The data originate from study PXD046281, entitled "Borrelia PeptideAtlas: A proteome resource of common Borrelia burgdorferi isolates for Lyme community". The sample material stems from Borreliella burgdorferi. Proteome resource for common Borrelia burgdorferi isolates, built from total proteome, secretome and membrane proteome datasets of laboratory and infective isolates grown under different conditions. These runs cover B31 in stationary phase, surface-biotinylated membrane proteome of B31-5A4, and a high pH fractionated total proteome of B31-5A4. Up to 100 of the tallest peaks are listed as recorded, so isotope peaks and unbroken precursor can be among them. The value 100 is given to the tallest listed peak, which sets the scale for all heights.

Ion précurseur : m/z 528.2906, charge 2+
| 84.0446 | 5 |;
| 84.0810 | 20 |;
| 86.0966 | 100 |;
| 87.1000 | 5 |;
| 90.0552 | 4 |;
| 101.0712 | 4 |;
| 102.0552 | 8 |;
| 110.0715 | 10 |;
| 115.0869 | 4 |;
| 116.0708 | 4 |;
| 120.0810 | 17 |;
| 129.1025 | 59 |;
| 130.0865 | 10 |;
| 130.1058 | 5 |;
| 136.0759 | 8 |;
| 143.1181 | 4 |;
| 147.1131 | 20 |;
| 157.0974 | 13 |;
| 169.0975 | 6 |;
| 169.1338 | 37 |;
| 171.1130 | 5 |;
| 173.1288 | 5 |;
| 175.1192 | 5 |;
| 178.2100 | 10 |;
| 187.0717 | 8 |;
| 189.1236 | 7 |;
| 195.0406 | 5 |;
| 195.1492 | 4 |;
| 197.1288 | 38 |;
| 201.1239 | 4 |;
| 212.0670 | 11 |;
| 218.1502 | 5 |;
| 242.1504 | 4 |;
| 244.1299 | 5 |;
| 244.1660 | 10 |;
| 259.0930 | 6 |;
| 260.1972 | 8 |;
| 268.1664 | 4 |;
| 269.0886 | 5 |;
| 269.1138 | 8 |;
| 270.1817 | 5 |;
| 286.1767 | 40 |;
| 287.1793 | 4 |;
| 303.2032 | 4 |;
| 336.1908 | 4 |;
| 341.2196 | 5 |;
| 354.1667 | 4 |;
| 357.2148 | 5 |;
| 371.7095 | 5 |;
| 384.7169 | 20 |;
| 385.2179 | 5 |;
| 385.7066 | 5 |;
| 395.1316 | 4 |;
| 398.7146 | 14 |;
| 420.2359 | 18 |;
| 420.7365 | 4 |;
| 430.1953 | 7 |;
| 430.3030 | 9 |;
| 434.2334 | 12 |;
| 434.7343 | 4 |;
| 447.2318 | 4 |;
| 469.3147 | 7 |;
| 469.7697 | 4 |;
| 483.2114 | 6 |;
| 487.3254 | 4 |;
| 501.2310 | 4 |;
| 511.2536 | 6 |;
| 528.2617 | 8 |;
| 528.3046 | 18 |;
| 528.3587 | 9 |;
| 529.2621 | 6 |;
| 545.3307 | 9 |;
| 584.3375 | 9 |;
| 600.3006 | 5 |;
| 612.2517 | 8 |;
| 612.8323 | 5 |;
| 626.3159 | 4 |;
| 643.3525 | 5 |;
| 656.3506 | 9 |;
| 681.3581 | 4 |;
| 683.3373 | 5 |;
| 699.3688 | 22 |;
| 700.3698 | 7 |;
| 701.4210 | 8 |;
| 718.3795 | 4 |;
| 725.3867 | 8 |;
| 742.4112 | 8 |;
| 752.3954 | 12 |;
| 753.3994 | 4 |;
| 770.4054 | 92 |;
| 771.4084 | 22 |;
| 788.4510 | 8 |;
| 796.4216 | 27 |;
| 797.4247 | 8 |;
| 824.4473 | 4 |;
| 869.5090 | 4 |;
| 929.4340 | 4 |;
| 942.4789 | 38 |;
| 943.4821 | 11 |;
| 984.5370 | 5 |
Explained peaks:
ion	m/z
Imm-L/I	86.0966
b8	770.4054
y3	286.1767
b7	699.3688
b8 iso1	771.4084
Imm-K-17	84.0810
b8-18	752.3954
b9^2	434.2334
b2	187.0717
a8	742.4112
y2	189.1236
b7 iso1	700.3698
b4	430.1953
b5-18	511.2536
y10	984.5370
int(VGLA)	341.2196
y4	357.2148
y2-18	171.1130
Imm-L/I iso1	87.1000
b8^2	385.7066
int(VGL)	270.1817
y3-18	268.1664
b7-18	681.3581
y9	869.5090
b9^2 iso1	434.7343
b8-18 iso1	753.3994
y3 iso1	287.1793
int(GLA)	242.1504
y1	90.0552
Peptide call: AN[Deamidated]N[Deamidated]KVGLAPVA - secure
PTMs: deamidation on N2 and deamidation on N3
Formula: C46H78N12O16
Monoisotopic mass: 1054.5659 Da
Precursor mass error: +0.7 ppm
Order not fixed by the main ion series: N3-K4, V5-L7